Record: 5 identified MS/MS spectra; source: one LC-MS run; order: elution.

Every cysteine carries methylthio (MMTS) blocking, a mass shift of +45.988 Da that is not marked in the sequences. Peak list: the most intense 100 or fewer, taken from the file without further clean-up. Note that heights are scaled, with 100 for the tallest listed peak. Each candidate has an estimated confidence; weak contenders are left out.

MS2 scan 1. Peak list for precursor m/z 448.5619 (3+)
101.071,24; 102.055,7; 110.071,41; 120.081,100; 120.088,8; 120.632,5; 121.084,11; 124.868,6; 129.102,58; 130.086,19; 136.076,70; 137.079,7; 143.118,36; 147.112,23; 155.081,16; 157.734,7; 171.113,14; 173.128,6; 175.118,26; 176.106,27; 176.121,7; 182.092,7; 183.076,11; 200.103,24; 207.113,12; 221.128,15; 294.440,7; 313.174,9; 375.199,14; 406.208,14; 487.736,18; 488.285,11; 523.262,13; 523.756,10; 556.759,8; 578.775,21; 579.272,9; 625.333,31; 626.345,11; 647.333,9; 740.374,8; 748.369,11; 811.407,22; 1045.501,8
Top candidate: VAQAYADHLAER, probability 0.99
Marked peaks: 175.118 y1, 375.199 y3, 488.285 y4, 625.333 y5, 313.174 y5 2+, 740.374 y6, 811.407 y7, 406.208 y7 2+, 487.736 y8 2+, 1045.501 y9, 523.262 y9 2+, 171.113 b2, 578.775 y10-NH3 2+, 143.118 a2, 200.103 internal AQ, 101.071 immonium Q, 102.055 immonium E, 110.071 immonium H, 136.076 immonium Y, 137.079 immonium Y 13C, 176.121 y1 13C, 579.272 y10-NH3 2+ 13C

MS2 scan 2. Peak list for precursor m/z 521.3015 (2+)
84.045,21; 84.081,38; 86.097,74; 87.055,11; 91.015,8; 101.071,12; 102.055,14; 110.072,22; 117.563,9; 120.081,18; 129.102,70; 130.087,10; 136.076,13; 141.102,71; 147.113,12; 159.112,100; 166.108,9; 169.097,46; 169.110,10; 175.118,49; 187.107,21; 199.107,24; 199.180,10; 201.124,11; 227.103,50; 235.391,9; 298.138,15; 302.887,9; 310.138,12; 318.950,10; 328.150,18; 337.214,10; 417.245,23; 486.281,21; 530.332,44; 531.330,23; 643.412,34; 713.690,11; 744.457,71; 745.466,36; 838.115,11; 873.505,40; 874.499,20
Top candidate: APETIIIER, probability 0.99
Marked peaks: 175.118 y1, 417.245 y3, 530.332 y4, 643.412 y5, 744.457 y6, 873.505 y7, 169.097 b2, 298.138 b3, 141.102 a2, 199.107 internal PE-CO, 227.103 internal PE, 310.138 internal PET-H2O, 328.150 internal PET, 84.045 immonium E-H2O, 86.097 immonium L/I, 102.055 immonium E, 531.330 y4 13C, 745.466 y6 13C

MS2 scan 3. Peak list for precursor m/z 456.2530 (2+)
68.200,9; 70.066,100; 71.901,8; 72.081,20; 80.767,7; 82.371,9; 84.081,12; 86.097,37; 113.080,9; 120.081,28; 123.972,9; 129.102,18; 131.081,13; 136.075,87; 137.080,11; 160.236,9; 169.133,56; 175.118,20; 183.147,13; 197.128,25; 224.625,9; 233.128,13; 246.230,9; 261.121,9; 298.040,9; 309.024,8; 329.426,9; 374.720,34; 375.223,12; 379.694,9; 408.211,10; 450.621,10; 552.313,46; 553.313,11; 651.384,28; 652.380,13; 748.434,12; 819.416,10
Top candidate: YPVYTLR, probability 0.98
Marked peaks: 175.118 y1, 552.313 y4, 651.384 y5, 748.434 y6, 374.720 y6 2+, 261.121 b2, 233.128 a2, 169.133 internal PV-CO, 197.128 internal PV, 70.066 immonium P, 72.081 immonium V, 86.097 immonium L/I, 136.075 immonium Y, 137.080 immonium Y 13C, 375.223 y6 2+ 13C, 553.313 y4 13C

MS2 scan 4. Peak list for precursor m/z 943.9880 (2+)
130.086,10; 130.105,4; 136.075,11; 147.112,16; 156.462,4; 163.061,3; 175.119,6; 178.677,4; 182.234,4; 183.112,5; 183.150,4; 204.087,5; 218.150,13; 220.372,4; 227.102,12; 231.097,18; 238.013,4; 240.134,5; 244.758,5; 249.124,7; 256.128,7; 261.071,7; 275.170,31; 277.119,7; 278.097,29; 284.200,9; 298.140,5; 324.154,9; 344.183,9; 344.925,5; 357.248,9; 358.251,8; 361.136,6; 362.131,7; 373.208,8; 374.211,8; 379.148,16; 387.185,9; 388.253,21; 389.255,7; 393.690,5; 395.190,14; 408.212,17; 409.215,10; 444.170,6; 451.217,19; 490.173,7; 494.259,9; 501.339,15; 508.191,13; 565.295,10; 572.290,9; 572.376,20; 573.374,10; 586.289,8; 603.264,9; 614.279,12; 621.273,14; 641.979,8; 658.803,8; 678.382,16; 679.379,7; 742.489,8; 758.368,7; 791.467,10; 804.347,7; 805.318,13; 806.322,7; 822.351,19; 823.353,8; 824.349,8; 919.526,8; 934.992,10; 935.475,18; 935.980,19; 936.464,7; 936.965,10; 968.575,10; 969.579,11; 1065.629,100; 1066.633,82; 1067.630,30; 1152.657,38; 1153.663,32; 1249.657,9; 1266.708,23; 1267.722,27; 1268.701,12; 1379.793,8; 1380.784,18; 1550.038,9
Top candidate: CKTELNSPPEAVALLGAK, probability 0.99
Marked peaks: 147.112 y1, 218.150 y2, 275.170 y3, 388.253 y4, 501.339 y5, 572.376 y6, 742.489 y8, 968.575 y10, 1065.629 y11, 1152.657 y12, 1266.708 y13, 1379.793 y14, 278.097 b2, 379.148 b3, 508.191 b4, 621.273 b5, 822.351 b7, 130.086 y1-NH3, 1249.657 y13-NH3, 261.071 b2-NH3, 361.136 b3-H2O, 490.173 b4-H2O, 603.264 b5-H2O, 804.347 b7-H2O, 805.318 b7-NH3, 934.992 precursor-H2O 2+, 935.475 precursor-NH3 2+, 227.102 internal PE, 231.097 internal TE, 298.140 internal PEA, 324.154 internal PPE, 344.183 internal TEL, 395.190 internal PPEA, 494.259 internal PPEAV, 565.295 internal PPEAVA, 389.255 y4 13C, 573.374 y6 13C, 806.322 b7-NH3 13C, 823.353 b7 13C, 935.980 precursor-NH3 2+ 13C, 969.579 y10 13C, 1066.633 y11 13C, 1067.630 y11 13C2, 1153.663 y12 13C

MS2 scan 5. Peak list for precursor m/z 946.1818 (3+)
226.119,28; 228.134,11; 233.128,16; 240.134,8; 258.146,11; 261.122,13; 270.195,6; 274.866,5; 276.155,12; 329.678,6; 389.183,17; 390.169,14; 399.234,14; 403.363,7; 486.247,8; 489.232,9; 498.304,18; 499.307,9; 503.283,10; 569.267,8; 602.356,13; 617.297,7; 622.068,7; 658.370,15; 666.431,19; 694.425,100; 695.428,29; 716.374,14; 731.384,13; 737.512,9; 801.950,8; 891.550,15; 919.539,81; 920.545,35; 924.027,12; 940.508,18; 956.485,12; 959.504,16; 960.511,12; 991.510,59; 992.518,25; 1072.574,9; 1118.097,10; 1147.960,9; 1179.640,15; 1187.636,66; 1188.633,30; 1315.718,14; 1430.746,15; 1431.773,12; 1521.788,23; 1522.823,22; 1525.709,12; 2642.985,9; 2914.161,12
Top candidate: RIEVPVPQPYQVDKPVPYEVQVEK, probability 0.99
Marked peaks: 276.155 y2, 503.283 y4, 602.356 y5, 731.384 y6, 991.510 y8, 1187.636 y10, 1315.718 y11, 658.370 y11 2+, 1430.746 y12, 959.504 y16 2+, 270.195 b2, 399.234 b3, 498.304 b4, 694.425 b6, 919.539 b8, 1179.640 b10, 1521.788 b13, 1118.097 b19 2+, 258.146 y2-H2O, 486.247 y4-NH3, 1072.574 y9-H2O, 666.431 a6, 940.508 precursor-NH3 3+, 226.119 internal PQ, 228.134 internal QV, 233.128 internal PY-CO, 261.122 internal PY, 389.183 internal QPY, 390.169 internal PYE, 489.232 internal VPYE, 617.297 internal PYEVQ, 499.307 b4 13C, 695.428 b6 13C, 920.545 b8 13C, 992.518 y8 13C, 1188.633 y10 13C

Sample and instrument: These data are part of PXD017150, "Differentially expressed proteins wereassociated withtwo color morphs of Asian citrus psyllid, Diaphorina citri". The sample derives from Diaphorina citri. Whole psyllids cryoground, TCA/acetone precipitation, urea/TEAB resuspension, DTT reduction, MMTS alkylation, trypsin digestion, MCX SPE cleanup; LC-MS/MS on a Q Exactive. Proteins were proteolysed with trypsin. Note that the instrument was Q Exactive.